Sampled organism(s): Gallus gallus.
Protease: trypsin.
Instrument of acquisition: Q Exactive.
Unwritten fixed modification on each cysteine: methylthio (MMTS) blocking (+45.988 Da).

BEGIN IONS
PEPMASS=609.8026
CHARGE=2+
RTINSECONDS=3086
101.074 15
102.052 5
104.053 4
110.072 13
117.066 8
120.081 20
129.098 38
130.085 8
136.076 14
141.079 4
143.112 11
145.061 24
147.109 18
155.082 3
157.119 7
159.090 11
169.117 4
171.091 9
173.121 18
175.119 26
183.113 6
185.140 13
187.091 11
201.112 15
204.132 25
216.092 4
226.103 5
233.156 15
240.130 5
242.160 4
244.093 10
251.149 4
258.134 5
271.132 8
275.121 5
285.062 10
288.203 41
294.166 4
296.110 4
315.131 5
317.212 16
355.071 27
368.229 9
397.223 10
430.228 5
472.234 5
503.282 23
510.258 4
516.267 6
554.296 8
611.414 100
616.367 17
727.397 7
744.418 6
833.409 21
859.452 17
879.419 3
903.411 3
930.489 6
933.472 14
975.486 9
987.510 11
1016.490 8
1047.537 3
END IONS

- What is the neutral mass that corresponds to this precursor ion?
  Neutral mass = 2 × (m/z − 1.00728) = 1217.591 Da.

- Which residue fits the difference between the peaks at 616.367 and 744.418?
  Spacing 128.051 -> glutamine (Q), residue mass 128.059.

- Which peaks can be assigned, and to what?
  a2: 117.07
y1-NH3: 130.09
b2: 145.06
y2: 204.13
y8++: 430.23
y5: 503.28
y6: 616.37
y7-NH3: 727.40
y7: 744.42
y8: 859.45
y9: 930.49
y10: 987.51

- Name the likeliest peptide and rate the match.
  SGSGADQLGELGK, probability 0.99

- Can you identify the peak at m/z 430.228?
  The ion y8++ gives the peak at m/z 430.228; it corresponds to the last 8 residues (DQLGELGK), charge 2+.

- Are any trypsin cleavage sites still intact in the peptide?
  Count: 0.

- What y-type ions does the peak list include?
  y2, y5, y6, y7, y8, y9 and y10.

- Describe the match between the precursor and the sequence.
  With a calculated m/z of 609.8017, the error comes to +1.5 ppm.